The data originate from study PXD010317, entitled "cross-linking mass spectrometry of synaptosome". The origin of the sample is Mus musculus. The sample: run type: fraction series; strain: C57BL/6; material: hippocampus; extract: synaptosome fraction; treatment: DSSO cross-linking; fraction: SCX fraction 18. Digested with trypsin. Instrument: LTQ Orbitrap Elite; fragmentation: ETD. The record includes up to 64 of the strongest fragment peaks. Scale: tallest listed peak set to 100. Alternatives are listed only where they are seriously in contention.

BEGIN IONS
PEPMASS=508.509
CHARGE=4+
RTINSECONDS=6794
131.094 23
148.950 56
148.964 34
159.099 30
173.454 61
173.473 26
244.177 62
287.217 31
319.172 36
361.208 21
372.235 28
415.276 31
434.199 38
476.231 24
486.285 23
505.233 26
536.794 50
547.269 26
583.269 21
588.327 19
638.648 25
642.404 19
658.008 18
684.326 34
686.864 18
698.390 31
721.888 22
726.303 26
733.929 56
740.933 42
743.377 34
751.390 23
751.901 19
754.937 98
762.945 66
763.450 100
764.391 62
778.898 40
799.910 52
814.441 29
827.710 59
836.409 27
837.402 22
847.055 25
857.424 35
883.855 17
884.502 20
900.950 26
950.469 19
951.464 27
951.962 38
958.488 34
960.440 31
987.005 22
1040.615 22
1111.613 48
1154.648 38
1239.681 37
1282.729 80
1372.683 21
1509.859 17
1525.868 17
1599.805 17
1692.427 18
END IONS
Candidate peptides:
1. TELDAHFENLLARADSTK 99%
Explained intensity: 31%
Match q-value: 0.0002
From protein: Endophilin-B2 (Sh3glb2, Q8R3V5)
Location: 33-50
Labelled peaks:
ion	m/z
z1	131.094
z3	319.172
c3	361.208
z4	434.199
c4	476.231
z5	505.233
z10++	536.794
c5	547.269
z17+++	638.648
c6	684.326
z13++	743.377
c13++	764.391
z14++	778.898
c14++	799.910
z15++	836.409
c15++	857.424
c16++	900.950
c17++	951.464
c17++ isotope	951.962
c8	960.440